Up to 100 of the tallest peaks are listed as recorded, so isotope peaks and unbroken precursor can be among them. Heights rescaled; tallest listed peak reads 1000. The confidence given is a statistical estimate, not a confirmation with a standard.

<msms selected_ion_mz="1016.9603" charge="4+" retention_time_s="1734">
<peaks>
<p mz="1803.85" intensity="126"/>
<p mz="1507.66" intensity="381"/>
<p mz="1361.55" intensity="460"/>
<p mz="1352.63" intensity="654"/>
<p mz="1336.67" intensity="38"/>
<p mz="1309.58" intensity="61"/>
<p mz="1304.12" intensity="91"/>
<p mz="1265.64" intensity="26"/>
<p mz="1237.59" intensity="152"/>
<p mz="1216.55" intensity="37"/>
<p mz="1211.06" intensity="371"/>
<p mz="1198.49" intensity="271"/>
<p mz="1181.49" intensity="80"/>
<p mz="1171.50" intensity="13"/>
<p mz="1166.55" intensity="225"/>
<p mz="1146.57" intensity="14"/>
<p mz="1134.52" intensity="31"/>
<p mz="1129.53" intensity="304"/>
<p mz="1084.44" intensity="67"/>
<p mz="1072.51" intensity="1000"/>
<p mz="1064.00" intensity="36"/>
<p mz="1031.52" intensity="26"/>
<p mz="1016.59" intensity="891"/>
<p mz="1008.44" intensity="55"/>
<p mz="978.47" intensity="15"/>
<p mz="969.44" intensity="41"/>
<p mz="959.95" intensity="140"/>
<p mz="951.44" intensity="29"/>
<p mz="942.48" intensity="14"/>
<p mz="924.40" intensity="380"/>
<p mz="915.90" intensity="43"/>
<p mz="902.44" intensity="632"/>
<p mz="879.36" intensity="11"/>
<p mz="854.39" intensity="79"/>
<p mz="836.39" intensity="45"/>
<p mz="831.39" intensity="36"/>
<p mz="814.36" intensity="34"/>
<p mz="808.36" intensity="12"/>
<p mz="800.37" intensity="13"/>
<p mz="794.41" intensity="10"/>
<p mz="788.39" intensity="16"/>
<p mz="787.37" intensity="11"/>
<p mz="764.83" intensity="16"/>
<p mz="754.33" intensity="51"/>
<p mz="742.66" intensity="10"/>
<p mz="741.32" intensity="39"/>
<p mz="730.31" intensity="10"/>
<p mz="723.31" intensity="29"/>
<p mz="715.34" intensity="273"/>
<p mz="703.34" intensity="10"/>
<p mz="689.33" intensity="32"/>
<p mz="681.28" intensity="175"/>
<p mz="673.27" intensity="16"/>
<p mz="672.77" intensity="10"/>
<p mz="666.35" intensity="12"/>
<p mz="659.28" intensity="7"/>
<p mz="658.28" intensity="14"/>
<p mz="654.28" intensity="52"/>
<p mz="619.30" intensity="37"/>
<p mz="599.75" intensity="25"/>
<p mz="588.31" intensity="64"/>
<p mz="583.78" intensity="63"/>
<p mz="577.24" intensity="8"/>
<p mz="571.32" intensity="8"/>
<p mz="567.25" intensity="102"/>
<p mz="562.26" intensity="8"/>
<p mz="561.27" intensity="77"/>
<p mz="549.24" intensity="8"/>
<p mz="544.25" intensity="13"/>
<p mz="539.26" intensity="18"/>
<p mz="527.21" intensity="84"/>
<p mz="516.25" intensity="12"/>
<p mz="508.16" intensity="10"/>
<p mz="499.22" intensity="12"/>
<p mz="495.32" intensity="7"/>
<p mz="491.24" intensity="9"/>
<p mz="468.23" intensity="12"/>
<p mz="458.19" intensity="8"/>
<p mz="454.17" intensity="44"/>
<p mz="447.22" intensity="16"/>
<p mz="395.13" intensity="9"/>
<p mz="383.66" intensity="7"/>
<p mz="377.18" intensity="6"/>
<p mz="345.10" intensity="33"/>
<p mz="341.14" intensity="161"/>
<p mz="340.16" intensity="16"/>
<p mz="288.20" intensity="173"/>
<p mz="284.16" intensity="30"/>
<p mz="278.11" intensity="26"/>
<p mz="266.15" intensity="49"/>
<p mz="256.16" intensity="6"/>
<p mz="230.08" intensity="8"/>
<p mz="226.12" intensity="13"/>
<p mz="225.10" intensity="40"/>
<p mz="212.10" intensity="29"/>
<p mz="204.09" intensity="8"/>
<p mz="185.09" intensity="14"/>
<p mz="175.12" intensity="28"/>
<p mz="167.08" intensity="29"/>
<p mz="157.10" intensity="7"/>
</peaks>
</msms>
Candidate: SHDNISSIDDNYPSVYNPQDPNQQVAPTHQDQGDLR
Reliability: 0.99
Mods: none; Precursor mass error: -1.2 ppm; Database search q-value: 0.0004; Precursor neutral mass: 4063.812 Da
Interpreted peaks: internal PS-18 at 167.08, y1 at 175.12, internal PS at 185.09, internal NP at 212.10, b2 at 225.10, internal PQ at 226.12, internal DN at 230.08, internal PSV-18 at 266.15, internal NY at 278.11, internal PSV at 284.16, y2 at 288.20, internal NPQ at 340.16, internal PQD at 341.14, internal DDN at 345.10, internal VYN at 377.18, internal YPSV at 447.22, b4 at 454.17, internal IDDN at 458.19, internal DDNY at 508.16, a5 at 539.26, b5-18 at 549.24, internal PSVYN at 561.27, b5 at 567.25, y10^2 at 583.78, y5 at 588.31, b11^2 at 599.75, y11^2 at 619.30, b6 at 654.28, b12-17^2 at 672.77, b12-17^2 M+1 at 673.27, b12^2 at 681.28, y6 at 703.34, y19^3 at 715.34, b7-18 at 723.31, b7 at 741.32, b14-17^2 at 764.83, y14-17^2 at 788.39, y7-17 at 814.36, y7 at 831.39, b8-18 at 836.39, b8 at 854.39, y16^2 at 902.44, y8-17 at 951.44, y17^2 at 959.95, b9 at 969.44, y19-17^2 at 1064.00, y19^2 at 1072.51, b10 at 1084.44, y20^2 at 1129.53, y10 at 1166.55, b21-17^2 at 1171.50, b11-17 at 1181.49, b11 at 1198.49, y21^2 at 1211.06, y11 at 1237.59, y23^2 at 1304.12, y12 at 1336.67, y24^2 at 1352.63, b12 at 1361.55, y16 at 1803.85

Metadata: Species: Arabidopsis thaliana. The protease used was trypsin.